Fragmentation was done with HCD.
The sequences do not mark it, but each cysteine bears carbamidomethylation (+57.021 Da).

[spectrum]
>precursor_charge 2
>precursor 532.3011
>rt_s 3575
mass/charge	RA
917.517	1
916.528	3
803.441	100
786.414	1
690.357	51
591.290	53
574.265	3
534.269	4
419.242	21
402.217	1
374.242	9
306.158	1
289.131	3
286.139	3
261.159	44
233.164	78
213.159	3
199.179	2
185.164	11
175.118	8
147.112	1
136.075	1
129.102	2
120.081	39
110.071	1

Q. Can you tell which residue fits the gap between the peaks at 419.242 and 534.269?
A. Difference 115.027, in line with aspartate (D) (residue mass 115.027).

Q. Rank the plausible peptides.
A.
* FILVGDLMR, 99%

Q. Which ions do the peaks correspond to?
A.
- 120.08: immonium F
- 175.12: y1
- 185.16: internal-LV-CO
- 213.16: internal-LV
- 233.16: a2
- 261.16: b2
- 286.14: internal-GDL
- 289.13: y2-NH3
- 306.16: y2
- 374.24: b3
- 402.22: y3-NH3
- 419.24: y3
- 534.27: y4
- 574.27: y5-NH3
- 591.29: y5
- 690.36: y6
- 786.41: y7-NH3
- 803.44: y7
- 916.53: y8